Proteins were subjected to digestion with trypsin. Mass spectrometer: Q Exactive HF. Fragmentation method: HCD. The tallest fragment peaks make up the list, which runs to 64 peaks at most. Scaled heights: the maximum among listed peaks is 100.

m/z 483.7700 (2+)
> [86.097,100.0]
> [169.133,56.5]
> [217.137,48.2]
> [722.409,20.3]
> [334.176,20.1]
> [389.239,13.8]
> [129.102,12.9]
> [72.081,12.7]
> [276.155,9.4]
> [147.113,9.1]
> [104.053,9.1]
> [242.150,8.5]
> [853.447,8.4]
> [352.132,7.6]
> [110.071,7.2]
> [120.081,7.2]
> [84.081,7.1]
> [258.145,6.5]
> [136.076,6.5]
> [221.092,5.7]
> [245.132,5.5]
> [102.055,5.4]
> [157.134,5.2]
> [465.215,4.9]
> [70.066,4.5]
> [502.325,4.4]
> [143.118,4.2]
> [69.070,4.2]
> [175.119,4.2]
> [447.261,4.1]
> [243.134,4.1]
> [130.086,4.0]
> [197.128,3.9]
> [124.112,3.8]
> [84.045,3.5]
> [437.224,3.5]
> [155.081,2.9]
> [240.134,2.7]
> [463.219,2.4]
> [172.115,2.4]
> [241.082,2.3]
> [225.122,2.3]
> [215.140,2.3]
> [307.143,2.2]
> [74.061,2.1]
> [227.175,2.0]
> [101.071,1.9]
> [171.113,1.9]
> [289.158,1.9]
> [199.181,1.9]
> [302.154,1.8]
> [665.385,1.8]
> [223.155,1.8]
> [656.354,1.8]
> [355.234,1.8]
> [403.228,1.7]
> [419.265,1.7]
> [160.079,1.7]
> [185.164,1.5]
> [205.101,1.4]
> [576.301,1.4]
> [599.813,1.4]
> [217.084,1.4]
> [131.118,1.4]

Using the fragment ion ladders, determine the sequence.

The uncharged mass of the precursor at m/z 483.7700 (2+) is 965.525 Da.

y-ion series, C-terminus onward, starting at 19.018 (water plus a proton):
y1 147.113: +128.095 = K
y2 276.155: +129.042 = E
y3 389.239: +113.084 = L/I
y4 502.325: +113.086 = L/I
y5 665.385: +163.060 = Y
y6 722.409: +57.024 = G
y7 853.447: +131.038 = M
End of the y ladder to MH+: 113.09 = L/I

Stepping through the b ions from the N-terminus, beginning from a proton (1.007):
b2 245.132: +244.125 = a gap that fits F + P, or L/I + M (order open)
b3 302.154: +57.022 = G
b4 465.215: +163.061 = Y

Spectrum assigned to IMGYIIEK (calc. 965.526 Da). The steps do not tell L from I, so the letters chosen there are not shown by the ladders.

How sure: confident, 99%
Matched peaks: 86.10 [immonium L/I]; 217.14 [a2]; 722.41 [y6]; 334.18 [internal GYI]; 389.24 [y3]; 129.10 [y1-H2O]; 276.16 [y2]; 147.11 [y1]; 104.05 [immonium M]; 853.45 [y7]; 352.13 [internal MGY]; 84.08 [immonium K-NH3]; 258.15 [y2-H2O]; 136.08 [immonium Y]; 221.09 [internal GY]; 245.13 [b2]; 102.06 [immonium E]; 465.22 [b4]; 502.33 [y4]; 447.26 [internal GYII]; 243.13 [internal IE]; 130.09 [y1-NH3]; 84.05 [immonium E-H2O]; 437.22 [a4]; 225.12 [internal IE-H2O]; 215.14 [internal IE-CO]; 227.18 [internal II]; 199.18 [internal II-CO]; 302.15 [b3]; 665.39 [y5]